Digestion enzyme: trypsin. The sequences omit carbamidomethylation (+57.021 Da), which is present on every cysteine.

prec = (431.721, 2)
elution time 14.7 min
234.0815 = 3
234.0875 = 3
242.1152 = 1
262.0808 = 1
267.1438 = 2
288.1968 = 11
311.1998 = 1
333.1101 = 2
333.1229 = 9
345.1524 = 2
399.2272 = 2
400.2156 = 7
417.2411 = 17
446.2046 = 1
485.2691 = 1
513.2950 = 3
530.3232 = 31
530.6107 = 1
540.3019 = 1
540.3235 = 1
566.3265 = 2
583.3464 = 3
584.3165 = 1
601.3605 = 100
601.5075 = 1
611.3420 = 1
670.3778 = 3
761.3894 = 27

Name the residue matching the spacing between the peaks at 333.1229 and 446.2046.
The gap comes to 113.0817. The residue that fits is leucine or isoleucine (L/I), residue mass 113.0841.

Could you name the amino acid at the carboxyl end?
Arginine [R].

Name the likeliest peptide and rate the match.
TCAIELR
Chance of being right: 0.99

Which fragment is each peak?
601.3605	y5
530.3232	y4
761.3894	y6
417.2411	y3
288.1968	y2
333.1229	b3
400.2156	y3-NH3
234.0875	a2
583.3464	y5-H2O
513.2950	y4-NH3
399.2272	y3-H2O
345.1524	internal-CAI
262.0808	b2
446.2046	b4

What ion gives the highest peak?
m/z 601.3605, ion y5, the last 5 residues (AIELR), charge 1+.

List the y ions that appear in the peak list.
y2, y3, y4, y5 and y6.

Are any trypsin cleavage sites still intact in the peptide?
The peptide contains none.